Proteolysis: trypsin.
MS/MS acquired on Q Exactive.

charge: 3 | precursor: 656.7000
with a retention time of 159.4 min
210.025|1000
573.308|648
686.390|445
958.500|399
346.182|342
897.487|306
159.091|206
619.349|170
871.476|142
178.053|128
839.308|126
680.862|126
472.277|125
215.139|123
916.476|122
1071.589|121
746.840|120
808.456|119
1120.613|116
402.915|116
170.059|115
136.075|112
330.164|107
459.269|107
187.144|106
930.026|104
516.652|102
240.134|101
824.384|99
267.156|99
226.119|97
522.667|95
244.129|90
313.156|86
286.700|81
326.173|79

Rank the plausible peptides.
1. LTDLAIGNVLSNAINIGNR - 0.90
2. LTDLAIGNVISNAINIGNR - 0.05
Leucine and isoleucine cannot be told apart here.

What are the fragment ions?
- a(2), 187.144
- b(2), 215.139
- b(3), 330.164
- y(3), 346.182
- y(4), 459.269
- y(5), 573.308
- y(6), 686.390
- y(8), 871.476
- b(9), 897.487
- y(9), 958.500
- y(10), 1071.589

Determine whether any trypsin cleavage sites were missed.
No, none.

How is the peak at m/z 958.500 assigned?
It is y(9) at m/z 958.500: the last 9 residues (SNAINIGNR), charge 1+.

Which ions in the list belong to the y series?
y3, y4, y5, y6, y8, y9 and y10.

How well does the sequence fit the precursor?
The calculated value is m/z 656.7006, and the resulting error is -0.9 ppm.